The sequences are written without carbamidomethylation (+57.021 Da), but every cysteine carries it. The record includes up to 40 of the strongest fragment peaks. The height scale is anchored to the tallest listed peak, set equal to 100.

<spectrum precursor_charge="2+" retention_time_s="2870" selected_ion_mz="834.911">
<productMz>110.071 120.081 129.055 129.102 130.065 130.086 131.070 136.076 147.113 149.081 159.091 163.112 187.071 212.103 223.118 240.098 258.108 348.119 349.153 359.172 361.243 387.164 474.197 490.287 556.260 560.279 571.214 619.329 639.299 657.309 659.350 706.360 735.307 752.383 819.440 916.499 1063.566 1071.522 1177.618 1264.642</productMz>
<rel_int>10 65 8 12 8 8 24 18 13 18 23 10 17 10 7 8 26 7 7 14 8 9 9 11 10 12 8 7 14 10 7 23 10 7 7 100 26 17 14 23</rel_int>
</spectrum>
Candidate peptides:
1. EGAFSNFPISEETIK: 0.99
PTMs: none
Molecular formula: C75H113N17O26
Calculated mass: 1667.8043 Da
Intensity explained: 68%
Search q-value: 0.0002
Precursor neutral mass: 1667.807 Da
Order taken from the database: E1-G2, T13-I14
Marked peaks: 120.08 is F immonium | 129.10 is y1-H2O | 130.09 is y1-NH3 | 147.11 is y1 | 187.07 is b2 | 240.10 is b3-H2O | 258.11 is b3 | 349.15 is int. FSN | 359.17 is int. NFP | 361.24 is y3 | 387.16 is b4-H2O | 474.20 is b5-H2O | 490.29 is y4 | 556.26 is int. PISEE | 619.33 is y5 | 657.31 is int. PISEET | 706.36 is y6 | 735.31 is b7-H2O | 819.44 is y7 | 916.50 is y8 | 1063.57 is y9 | 1177.62 is y10 | 1264.64 is y11

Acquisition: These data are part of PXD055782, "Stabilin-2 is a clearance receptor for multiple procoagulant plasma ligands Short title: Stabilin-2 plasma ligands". Sample source (organism): Homo sapiens. Streptavidin bead pull-down of biotinylated proteins, on-bead DTT reduction, chloroacetamide alkylation, trypsin digestion, C18 desalting; nano-LC on 50 cm PepMap C18, 180 min gradient, Q Exactive HF data-dependent MS/MS. Conditions of this sample: material: cultured cells incubated with human plasma; treatment: human plasma and biotin (TurboID proximity labeling); extract: streptavidin pull-down of biotinylated proteins. Peptides were produced with trypsin as the protease. Fragmentation = HCD.